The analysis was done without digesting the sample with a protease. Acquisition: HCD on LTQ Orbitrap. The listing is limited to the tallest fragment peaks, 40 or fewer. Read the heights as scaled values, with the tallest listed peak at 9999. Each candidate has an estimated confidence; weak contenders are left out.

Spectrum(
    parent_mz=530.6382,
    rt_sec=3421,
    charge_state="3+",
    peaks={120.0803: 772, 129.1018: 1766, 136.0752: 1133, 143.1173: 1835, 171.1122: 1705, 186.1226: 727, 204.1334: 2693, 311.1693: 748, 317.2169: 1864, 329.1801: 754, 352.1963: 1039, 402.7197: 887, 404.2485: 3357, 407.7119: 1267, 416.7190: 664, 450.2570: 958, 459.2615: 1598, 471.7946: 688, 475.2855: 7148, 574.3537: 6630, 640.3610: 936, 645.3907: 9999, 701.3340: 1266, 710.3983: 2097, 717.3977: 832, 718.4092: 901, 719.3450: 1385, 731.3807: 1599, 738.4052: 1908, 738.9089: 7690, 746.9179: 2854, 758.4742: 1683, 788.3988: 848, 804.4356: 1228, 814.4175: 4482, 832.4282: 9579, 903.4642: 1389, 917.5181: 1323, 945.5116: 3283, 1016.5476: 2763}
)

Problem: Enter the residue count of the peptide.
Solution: The peptide is 16 residues long.

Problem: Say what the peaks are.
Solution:
  204.1334 y2
  317.2169 y3
  404.2485 y4
  475.2855 y5
  574.3537 y6
  645.3907 y7
  758.4742 y8
  710.3983 y14++
  738.9089 y15++
  171.1122 b2
  731.3807 b7
  832.4282 b8
  416.7190 b8++
  945.5116 b9
  1016.5476 b10
  129.1018 y1-H2O
  186.1226 y2-H2O
  814.4175 b8-H2O
  407.7119 b8-H2O++
  143.1173 a2
  804.4356 a8
  917.5181 a9
  329.1801 internal AVAS
  136.0752 imm. Y

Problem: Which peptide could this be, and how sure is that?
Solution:
1) IGGPRSYTIAVASLGK (secure)

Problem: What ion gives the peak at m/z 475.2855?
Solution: The signal at m/z 475.2855 is annotated y5: the last 5 residues (ASLGK), charge 1+.

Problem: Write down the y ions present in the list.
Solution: y2, y3, y4, y5, y6, y7, y8, y14 and y15.

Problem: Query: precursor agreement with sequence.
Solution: That is an error of -0.6 ppm, since the calculated m/z is 530.6385.

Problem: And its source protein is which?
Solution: Alpha-galactosidase A (GLA, P06280), residues 359 to 374.